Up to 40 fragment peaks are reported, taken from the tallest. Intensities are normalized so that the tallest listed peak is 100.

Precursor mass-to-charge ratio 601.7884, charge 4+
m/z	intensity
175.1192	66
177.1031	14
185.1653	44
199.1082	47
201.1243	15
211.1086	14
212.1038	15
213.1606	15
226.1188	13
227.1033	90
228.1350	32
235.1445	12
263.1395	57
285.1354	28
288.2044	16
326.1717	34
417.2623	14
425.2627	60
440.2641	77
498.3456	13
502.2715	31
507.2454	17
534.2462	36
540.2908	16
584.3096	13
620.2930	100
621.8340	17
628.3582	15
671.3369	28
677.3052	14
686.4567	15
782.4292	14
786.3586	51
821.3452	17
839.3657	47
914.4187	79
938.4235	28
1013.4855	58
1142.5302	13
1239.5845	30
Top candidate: VGFADGEYVLNPEVQDMDHLR (almost certain)
Modified residues: none; Calculated monoisotopic mass: 2403.1165 Da; Mass error: +3.3 ppm; Explained intensity: 74%; Cleavages seen: 12 of 20; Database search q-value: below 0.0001; Residues whose order the peaks leave open: V1-Y8, L10-N11
Assigned peaks: y1 +R at 175.1192, y2 +L at 288.2044, y3 +H at 425.2627, y4 +D at 540.2908, y5 +M at 671.3369, y6 +D at 786.3586, y7 +Q at 914.4187, y8 +V at 1013.4855, y8(2+) at 507.2454, y9 +E at 1142.5302, y10 +P at 1239.5845, y10(2+) at 620.2930, b8 at 839.3657, b9 +V at 938.4235, b8-H2O at 821.3452, internal VL-CO at 185.1653, internal PE-CO at 199.1082, internal NP at 212.1038, internal VL at 213.1606, internal PE at 227.1033, internal LN at 228.1350, internal YV-CO at 235.1445, internal YV at 263.1395, internal PEV at 326.1717

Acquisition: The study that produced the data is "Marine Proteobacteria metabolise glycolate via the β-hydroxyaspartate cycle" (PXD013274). Sample from Paracoccus denitrificans PD1222. Recorded for this sample: strain: PD1222; material: cells; time: mid-exponential phase; extract: SDS lysate, tryptic peptides (SP3). Protease: trypsin. Recorded on Q Exactive.